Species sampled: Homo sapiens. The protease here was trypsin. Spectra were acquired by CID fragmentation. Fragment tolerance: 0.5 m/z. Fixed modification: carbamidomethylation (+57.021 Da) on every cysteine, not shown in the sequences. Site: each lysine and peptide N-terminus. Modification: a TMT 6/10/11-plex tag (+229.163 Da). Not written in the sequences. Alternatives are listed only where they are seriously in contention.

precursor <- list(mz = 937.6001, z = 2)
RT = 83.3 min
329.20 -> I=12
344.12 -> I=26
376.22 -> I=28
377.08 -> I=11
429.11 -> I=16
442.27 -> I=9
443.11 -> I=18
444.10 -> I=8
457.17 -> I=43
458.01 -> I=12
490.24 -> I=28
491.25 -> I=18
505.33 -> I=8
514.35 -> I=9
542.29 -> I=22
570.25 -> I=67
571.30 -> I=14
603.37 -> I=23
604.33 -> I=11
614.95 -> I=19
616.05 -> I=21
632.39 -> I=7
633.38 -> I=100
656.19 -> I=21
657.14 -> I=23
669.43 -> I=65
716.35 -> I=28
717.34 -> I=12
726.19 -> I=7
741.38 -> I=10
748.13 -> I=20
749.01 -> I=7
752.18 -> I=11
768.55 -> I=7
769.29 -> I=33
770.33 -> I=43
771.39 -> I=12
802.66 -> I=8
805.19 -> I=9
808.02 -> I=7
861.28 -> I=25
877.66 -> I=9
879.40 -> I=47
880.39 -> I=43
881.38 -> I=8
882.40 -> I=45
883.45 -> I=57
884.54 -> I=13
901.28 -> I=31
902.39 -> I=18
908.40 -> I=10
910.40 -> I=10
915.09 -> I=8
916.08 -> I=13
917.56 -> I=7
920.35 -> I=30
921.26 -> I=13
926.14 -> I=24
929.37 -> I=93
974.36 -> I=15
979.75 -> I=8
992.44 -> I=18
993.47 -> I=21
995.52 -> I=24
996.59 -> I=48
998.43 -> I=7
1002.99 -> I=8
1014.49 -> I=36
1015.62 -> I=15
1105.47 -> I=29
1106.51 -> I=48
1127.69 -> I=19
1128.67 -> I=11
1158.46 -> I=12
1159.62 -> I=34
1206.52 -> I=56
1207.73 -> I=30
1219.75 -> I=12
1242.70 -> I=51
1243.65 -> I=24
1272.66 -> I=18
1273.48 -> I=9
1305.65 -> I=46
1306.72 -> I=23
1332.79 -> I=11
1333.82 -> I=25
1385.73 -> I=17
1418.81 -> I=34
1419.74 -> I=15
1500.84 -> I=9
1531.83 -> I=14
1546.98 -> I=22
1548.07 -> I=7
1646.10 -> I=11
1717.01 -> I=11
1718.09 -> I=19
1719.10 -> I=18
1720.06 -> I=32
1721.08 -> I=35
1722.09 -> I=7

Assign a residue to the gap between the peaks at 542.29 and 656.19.
Difference 113.90, in line with asparagine (N) (residue mass 114.04).

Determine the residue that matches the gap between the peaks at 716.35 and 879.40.
Subtraction gives 163.05, which matches the residue mass of tyrosine (Y) (163.06).

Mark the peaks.
  929.37 p-NH3++
  879.40 y5+
  882.40 b6+
  769.29 b5+
  1105.47 y7+
  716.35 y4+
  376.22 y1+
  490.24 y2+
  995.52 b7+
  603.37 y3+
  542.29 b3+
  656.19 b4+
  443.11 b2+
  992.44 y6+
  329.20 b1+
  717.34 y4+ 13C
  1158.46 b8+
  1332.79 y9+
  604.33 y3+ 13C
  752.18 b5-NH3+
  741.38 a5+
  514.35 a3+

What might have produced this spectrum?
VNVNLLIYLLNK - 0.99

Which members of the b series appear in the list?
b1, b2, b3, b4, b5, b6, b7 and b8.

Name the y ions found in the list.
y1, y2, y3, y4, y5, y6, y7 and y9.

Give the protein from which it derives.
Ras GTPase-activating-like protein IQGAP2 (IQGAP2, Q13576), residues 1559 to 1570.

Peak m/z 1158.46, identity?
m/z 1158.46 represents b8+, namely the first 8 residues (VNVNLLIY), charge 1+.